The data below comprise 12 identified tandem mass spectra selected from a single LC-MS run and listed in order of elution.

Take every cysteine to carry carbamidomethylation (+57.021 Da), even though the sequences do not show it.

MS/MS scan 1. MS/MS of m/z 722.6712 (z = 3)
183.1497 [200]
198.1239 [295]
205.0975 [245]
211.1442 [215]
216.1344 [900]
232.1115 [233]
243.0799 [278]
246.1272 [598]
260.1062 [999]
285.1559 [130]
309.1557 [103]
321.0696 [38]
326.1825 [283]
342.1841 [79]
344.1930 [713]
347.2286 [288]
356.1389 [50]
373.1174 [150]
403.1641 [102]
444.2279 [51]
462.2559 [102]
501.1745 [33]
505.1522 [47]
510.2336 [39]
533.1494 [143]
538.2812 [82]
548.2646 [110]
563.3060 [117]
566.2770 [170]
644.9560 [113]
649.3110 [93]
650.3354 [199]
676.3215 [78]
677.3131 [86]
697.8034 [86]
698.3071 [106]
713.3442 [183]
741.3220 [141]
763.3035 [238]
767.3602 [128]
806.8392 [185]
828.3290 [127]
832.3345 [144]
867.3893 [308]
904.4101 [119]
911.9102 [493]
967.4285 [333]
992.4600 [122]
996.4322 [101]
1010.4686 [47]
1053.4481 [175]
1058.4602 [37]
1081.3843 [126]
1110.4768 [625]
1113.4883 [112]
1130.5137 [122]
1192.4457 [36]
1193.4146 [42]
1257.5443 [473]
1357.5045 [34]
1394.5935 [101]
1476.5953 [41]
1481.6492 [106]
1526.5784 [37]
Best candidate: SKQPIMSHFGGEGCSTDSIK
Chance of being right: 99%
Mass error: +1.7 ppm | Explained intensity: 59%
Ions assigned:
183.1497: int. PI-CO
198.1239: b2-H2O
205.0975: int. FG
211.1442: int. PI
216.1344: b2
326.1825: b3-H2O
342.1841: int. PIM
344.1930: b3
347.2286: y3
356.1389: int. MSH
462.2559: y4
563.3060: y5
566.2770: int. PIMSH
650.3354: y6
697.8034: y13²⁺
698.3071: y13²⁺ M+1
713.3442: int. PIMSHF
741.3220: y14²⁺
806.8392: y15²⁺
867.3893: y8
911.9102: y17²⁺
967.4285: y18-NH3²⁺
996.4322: y9
1053.4481: y10
1110.4768: y11
1257.5443: y12
1394.5935: y13
1481.6492: y14

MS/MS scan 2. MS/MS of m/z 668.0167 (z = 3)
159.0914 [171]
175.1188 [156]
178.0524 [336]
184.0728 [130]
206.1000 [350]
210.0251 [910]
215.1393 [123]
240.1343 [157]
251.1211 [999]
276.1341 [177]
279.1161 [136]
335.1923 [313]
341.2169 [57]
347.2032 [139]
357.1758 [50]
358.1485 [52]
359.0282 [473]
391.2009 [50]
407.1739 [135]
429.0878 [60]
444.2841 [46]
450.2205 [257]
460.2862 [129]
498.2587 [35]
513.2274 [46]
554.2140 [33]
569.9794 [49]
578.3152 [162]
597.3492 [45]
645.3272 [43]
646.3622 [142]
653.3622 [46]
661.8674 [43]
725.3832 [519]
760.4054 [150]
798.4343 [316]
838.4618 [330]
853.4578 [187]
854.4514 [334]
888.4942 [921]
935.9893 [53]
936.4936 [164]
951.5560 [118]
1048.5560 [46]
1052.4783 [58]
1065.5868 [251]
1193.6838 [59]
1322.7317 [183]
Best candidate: MFQSSVEKNLLFKDSTK
Chance of being right: 99%
Mass error: +2.1 ppm | Explained intensity: 45%
Ions assigned:
251.1211: a2
276.1341: int. FQ
279.1161: b2
335.1923: y3
341.2169: int. NLL
407.1739: b3
450.2205: y4
578.3152: y5
597.3492: y10²⁺
653.3622: y11-NH3²⁺
661.8674: y11²⁺
725.3832: y6
798.4343: y14²⁺
838.4618: y7
853.4578: y15-H2O²⁺
935.9893: y16²⁺
951.5560: y8
1048.5560: y9-NH3
1065.5868: y9
1193.6838: y10
1322.7317: y11

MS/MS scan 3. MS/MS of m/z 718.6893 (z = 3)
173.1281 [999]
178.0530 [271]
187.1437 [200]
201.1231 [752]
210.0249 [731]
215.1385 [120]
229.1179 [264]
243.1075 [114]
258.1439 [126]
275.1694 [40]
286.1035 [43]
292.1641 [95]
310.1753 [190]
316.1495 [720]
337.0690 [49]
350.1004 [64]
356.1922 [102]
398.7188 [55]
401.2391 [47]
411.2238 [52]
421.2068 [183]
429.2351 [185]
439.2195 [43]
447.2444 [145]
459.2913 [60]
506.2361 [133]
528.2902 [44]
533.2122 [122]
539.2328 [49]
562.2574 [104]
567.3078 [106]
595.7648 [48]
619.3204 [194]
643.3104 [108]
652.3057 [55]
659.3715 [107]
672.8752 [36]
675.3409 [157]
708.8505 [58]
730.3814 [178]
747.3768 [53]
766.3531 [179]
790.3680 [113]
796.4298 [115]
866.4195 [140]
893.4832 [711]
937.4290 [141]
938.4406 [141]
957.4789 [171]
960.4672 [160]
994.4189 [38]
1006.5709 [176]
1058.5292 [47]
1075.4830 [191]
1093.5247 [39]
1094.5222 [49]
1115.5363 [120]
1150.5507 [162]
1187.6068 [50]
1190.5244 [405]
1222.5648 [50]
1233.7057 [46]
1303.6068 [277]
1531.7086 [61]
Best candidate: SDM[Oxidation]NSEIQNILPHAEAIQK
Chance of being right: 90%
Mass error: +1.8 ppm | Explained intensity: 15%
Ions assigned:
258.1439: y2-NH3
275.1694: y2
286.1035: b3-CH4SO
350.1004: b3
398.7188: y7²⁺
447.2444: y8²⁺
459.2913: y4
659.3715: y6
796.4298: y7
893.4832: y8
1006.5709: y9

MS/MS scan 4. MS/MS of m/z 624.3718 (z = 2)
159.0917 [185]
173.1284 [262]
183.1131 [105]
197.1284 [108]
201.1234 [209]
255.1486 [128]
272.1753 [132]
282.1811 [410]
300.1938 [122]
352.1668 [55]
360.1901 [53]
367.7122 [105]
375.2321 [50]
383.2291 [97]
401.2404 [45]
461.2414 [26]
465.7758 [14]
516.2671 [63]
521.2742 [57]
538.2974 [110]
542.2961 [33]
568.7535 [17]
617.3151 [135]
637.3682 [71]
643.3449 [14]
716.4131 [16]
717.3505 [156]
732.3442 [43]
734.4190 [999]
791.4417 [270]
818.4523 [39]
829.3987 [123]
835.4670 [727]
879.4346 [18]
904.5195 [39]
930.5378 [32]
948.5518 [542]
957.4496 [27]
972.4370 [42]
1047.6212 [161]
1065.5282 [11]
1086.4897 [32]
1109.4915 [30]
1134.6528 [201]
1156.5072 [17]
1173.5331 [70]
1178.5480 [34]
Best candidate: ISVITPVYSIR
Chance of being right: 99%
Mass error: +0.4 ppm | Explained intensity: 71%
Ions assigned:
173.1284: a2
183.1131: b2-H2O
197.1284: int. PV
201.1234: b2
282.1811: b3-H2O
300.1938: b3
360.1901: int. PVY
367.7122: y6²⁺
375.2321: y3
401.2404: int. SVIT
461.2414: int. TPVY
465.7758: y8-H2O²⁺
521.2742: y4-NH3
538.2974: y4
637.3682: y5
716.4131: y6-H2O
734.4190: y6
835.4670: y7
930.5378: y8-H2O
948.5518: y8
1047.6212: y9
1134.6528: y10

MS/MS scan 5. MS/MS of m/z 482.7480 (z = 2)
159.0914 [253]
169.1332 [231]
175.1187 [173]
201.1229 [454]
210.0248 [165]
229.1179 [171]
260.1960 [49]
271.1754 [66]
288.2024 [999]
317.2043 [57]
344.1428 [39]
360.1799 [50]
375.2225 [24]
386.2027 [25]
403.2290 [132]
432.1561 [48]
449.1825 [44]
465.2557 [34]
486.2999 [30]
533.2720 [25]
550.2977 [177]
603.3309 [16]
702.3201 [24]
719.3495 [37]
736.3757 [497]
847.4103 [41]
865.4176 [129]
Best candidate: VEWFDLR
Chance of being right: 99%
Mass error: +0.0 ppm | Explained intensity: 82%
Ions assigned:
159.0914: imm(W)
175.1187: y1
201.1229: a2
229.1179: b2
271.1754: y2-NH3
288.2024: y2
360.1799: y5-NH3²⁺
386.2027: y3-NH3
403.2290: y3
449.1825: int. WFD
533.2720: y4-NH3
550.2977: y4
719.3495: y5-NH3
736.3757: y5
847.4103: y6-H2O
865.4176: y6

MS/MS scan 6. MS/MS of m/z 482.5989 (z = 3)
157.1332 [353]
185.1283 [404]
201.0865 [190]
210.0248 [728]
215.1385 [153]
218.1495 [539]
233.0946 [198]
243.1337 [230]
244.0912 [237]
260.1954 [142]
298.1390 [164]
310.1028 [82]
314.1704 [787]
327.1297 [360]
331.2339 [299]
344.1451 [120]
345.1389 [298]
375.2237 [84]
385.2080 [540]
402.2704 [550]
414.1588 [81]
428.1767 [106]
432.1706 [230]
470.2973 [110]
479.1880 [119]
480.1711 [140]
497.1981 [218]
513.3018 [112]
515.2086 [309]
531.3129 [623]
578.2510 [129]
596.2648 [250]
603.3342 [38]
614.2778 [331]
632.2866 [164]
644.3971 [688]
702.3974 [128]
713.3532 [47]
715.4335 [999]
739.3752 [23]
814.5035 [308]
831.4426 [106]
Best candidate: STQDTVVALEALAK
Chance of being right: 99%
Mass error: -1.7 ppm | Explained intensity: 75%
Ions assigned:
157.1332: int. AL-CO
185.1283: int. AL
201.0865: int. EA
215.1385: int. LE-CO
218.1495: y2
243.1337: int. LE
244.0912: int. QD
314.1704: int. ALE
327.1297: int. TQD-H2O
331.2339: y3
345.1389: int. TQD
385.2080: int. ALEA
402.2704: y4
414.1588: b4-H2O
432.1706: b4
513.3018: y5-H2O
515.2086: b5-H2O
531.3129: y5
614.2778: b6-H2O
632.2866: b6
644.3971: y6
715.4335: y7
814.5035: y8

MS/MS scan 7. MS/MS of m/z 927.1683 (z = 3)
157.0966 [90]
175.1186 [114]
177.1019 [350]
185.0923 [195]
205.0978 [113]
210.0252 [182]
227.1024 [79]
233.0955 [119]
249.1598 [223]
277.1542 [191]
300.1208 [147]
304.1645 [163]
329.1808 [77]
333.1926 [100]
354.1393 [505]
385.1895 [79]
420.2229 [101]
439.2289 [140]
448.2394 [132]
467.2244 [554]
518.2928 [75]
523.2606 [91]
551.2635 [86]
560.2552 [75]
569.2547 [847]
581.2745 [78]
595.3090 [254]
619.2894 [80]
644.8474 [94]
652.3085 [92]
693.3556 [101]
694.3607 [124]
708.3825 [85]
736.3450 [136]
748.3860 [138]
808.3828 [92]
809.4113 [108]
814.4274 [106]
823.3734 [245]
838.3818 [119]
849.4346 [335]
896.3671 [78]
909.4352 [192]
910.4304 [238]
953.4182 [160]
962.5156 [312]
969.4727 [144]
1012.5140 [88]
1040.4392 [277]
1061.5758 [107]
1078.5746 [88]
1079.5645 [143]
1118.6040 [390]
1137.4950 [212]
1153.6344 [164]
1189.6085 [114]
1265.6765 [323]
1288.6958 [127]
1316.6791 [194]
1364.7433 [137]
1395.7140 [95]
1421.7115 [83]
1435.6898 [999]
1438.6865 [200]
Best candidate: YLYGKIVTGTGYVVFGVITTENEKK
Chance of being right: 90%
Mass error: -0.5 ppm | Explained intensity: 26%
Ions assigned:
249.1598: a2
277.1542: b2
304.1645: b5-H2O²⁺
518.2928: y4
708.3825: b13²⁺
748.3860: y6
849.4346: y7
962.5156: y8
1061.5758: y9
1079.5645: b10-NH3
1118.6040: y10
1153.6344: b11
1265.6765: y11
1288.6958: a12
1316.6791: b12
1364.7433: y12

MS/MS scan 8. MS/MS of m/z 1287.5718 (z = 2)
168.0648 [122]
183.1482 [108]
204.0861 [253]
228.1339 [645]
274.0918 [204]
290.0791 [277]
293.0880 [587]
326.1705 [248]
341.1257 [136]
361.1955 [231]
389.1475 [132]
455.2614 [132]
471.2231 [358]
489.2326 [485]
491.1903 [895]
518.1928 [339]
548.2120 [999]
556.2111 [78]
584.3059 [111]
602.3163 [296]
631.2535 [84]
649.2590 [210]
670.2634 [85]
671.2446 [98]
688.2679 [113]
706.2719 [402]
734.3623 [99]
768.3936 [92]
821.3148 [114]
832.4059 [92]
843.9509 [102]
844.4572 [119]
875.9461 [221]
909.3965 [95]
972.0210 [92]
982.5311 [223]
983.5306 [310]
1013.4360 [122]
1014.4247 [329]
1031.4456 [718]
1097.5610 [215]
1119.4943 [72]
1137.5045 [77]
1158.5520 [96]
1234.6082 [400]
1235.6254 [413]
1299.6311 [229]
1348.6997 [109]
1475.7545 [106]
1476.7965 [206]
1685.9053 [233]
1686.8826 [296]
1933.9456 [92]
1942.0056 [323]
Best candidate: EYLTLCEVEVYGSPLDGTGPTCN
Chance of being right: 90%
Mass error: -0.4 ppm | Explained intensity: 50%
Ions assigned:
290.0791: int. CE
293.0880: y2
326.1705: int. PLD
389.1475: int. CEV
489.2326: b4-H2O
491.1903: y4
518.1928: int. CEVE
548.2120: y5
602.3163: b5-H2O
631.2535: y6-H2O
649.2590: y6
688.2679: y7-H2O
706.2719: y7
821.3148: y8
909.3965: b7
1013.4360: y10-H2O
1014.4247: y10-NH3
1031.4456: y10
1119.4943: b9-H2O
1137.5045: b9

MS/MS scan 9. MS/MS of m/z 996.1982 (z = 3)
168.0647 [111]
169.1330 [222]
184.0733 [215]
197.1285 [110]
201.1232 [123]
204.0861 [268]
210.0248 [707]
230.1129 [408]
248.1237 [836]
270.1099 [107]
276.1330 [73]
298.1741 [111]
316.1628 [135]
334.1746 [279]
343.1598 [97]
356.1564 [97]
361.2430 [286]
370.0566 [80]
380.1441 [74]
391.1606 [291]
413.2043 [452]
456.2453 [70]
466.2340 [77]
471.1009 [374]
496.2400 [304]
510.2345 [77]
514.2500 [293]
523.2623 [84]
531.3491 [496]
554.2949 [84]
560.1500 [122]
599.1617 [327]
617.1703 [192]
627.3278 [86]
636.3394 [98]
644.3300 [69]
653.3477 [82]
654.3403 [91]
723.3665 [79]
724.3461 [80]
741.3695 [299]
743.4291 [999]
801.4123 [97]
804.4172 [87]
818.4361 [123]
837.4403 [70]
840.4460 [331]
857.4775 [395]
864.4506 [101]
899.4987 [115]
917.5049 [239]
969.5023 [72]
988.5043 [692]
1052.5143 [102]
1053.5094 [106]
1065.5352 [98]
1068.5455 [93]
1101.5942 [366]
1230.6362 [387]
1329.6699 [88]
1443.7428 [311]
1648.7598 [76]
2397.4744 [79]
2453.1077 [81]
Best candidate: VFSLNSGLVPVTDTINVEIMNPDGITLK
Chance of being right: 90%
Mass error: -0.2 ppm | Explained intensity: 48%
Ions assigned:
270.1099: int. PDG
298.1741: int. PVT
316.1628: b3-H2O
334.1746: b3
343.1598: int. NVE
361.2430: y3
413.2043: int. PVTD
456.2453: int. INVE
514.2500: int. PVTDT
531.3491: y5
627.3278: int. PVTDTI
743.4291: y7
801.4123: b8-NH3
818.4361: b8
840.4460: y8-NH3
857.4775: y8
899.4987: b9-H2O
917.5049: b9
988.5043: y9
1101.5942: y10
1230.6362: y11
1443.7428: y13

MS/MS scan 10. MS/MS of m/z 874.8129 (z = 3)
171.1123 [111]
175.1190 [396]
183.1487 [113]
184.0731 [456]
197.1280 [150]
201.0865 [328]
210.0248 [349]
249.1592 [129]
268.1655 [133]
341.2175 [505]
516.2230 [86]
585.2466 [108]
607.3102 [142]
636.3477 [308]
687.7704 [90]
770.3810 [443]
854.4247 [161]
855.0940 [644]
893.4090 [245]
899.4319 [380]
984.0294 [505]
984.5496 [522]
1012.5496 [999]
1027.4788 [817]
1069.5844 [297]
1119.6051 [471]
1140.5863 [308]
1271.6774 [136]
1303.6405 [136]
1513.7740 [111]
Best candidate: EALATIGPISVAIDATRPLFTFYR
Chance of being right: 90%
Mass error: -1.8 ppm | Explained intensity: 37%
Ions assigned:
175.1190: y1
201.0865: b2
268.1655: int. IGP
636.3477: y10²⁺
984.0294: y17²⁺
1012.5496: y18²⁺
1069.5844: b21²⁺
1119.6051: y20²⁺
1271.6774: y10

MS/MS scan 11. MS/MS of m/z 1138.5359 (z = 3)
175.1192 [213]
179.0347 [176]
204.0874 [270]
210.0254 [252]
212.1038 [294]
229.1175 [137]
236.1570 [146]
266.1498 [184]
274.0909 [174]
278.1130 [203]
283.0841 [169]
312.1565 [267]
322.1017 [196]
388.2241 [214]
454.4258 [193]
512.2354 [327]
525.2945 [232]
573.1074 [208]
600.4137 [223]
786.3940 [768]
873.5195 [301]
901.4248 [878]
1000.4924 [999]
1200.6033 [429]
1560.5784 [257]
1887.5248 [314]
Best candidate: [Gln->pyro-Glu]-QTVEAMQTILDDLTMDDYFSIVDFNHNVR
Chance of being right: 90%
Mass error: +7.8 ppm | Explained intensity: 56%
Ions assigned:
175.1192: y1
229.1175: int. VE
312.1565: b3
388.2241: y3
512.2354: b5
525.2945: y4
786.3940: y6
901.4248: y7
1000.4924: y8
1200.6033: y10

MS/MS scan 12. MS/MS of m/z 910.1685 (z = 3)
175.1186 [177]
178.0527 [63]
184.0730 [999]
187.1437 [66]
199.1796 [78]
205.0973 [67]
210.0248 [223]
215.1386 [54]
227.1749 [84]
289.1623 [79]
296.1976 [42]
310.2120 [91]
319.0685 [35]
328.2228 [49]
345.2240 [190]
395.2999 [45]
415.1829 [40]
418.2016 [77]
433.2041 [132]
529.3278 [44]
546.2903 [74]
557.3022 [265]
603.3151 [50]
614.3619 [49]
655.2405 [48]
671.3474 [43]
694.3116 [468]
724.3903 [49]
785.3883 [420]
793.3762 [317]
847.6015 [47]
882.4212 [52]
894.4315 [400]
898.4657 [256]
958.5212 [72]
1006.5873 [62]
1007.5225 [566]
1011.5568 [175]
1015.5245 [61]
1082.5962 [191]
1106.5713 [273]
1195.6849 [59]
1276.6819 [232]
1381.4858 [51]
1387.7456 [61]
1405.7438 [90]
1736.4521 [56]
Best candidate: GFVELLGPPLTSLQGLVLTVFEENR
Chance of being right: 99%
Mass error: -0.4 ppm | Explained intensity: 46%
Ions assigned:
175.1186: y1
187.1437: int. LT-CO
199.1796: int. LL-CO
205.0973: b2
215.1386: int. LT
227.1749: int. LL
289.1623: y2
418.2016: y3
433.2041: b4
546.2903: b5
694.3116: y5
793.3762: y6
894.4315: y7
958.5212: y17²⁺
1007.5225: y8
1106.5713: y9
1276.6819: y11
1387.7456: y12-NH3

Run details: Source species: Salmo salar. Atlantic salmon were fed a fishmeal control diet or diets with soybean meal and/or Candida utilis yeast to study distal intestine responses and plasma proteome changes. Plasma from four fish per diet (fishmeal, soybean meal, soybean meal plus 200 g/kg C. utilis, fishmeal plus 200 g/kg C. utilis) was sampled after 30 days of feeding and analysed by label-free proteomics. Recorded for this sample: material: blood plasma. Digestion: trypsin. Acquisition instrument: Q Exactive.